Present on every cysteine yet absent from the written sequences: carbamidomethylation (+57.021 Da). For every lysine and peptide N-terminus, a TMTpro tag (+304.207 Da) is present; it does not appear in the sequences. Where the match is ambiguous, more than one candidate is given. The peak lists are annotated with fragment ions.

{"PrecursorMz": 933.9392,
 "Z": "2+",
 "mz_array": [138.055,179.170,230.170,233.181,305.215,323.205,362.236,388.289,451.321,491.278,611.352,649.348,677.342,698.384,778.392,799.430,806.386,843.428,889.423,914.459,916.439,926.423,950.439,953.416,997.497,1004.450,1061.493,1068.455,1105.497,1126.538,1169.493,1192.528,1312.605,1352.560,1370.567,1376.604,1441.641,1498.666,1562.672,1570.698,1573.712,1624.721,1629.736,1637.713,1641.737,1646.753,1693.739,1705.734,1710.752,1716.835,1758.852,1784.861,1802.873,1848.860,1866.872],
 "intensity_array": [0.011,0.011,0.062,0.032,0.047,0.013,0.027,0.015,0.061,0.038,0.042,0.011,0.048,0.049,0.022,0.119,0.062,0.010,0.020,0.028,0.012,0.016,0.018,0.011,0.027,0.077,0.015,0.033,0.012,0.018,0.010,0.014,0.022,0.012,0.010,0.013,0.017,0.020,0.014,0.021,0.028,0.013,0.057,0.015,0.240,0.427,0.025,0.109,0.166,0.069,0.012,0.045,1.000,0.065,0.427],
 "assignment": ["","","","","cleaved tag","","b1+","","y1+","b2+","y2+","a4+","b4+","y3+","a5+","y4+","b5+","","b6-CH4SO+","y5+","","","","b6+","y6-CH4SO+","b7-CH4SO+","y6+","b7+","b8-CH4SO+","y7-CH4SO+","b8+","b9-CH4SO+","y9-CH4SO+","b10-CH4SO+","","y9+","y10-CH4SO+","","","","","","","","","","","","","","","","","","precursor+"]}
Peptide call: GEGEEM[+15.9949]DTSCK
Probability: 90%
Elemental formula: C62[13C]14H125N15[15N]4O30S2 | Error: +0.3 ppm | Explained intensity: 34% | Backbone bonds with an ion: 9 of 10 | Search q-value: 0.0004 | Source protein: Serine/arginine-rich splicing factor 4 (SRSF4, A0A9F2N8W8) | Neutral mass: 1865.864 Da

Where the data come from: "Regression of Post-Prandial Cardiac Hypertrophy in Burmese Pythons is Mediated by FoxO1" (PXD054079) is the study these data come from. The sample was sourced from Python bivittatus. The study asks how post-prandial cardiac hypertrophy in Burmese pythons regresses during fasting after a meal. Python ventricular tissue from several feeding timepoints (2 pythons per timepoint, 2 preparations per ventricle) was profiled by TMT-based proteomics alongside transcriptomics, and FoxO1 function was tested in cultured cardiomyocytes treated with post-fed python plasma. Recorded for this sample: material: heart ventricle tissue; mixed: pooled feeding timepoints (TMT multiplex). Protein digestion was performed with trypsin. The mass spectrometer used for acquisition was Q Exactive HF-X. Fragment peaks have been charge-reduced to 1+ wherever their charge could be determined.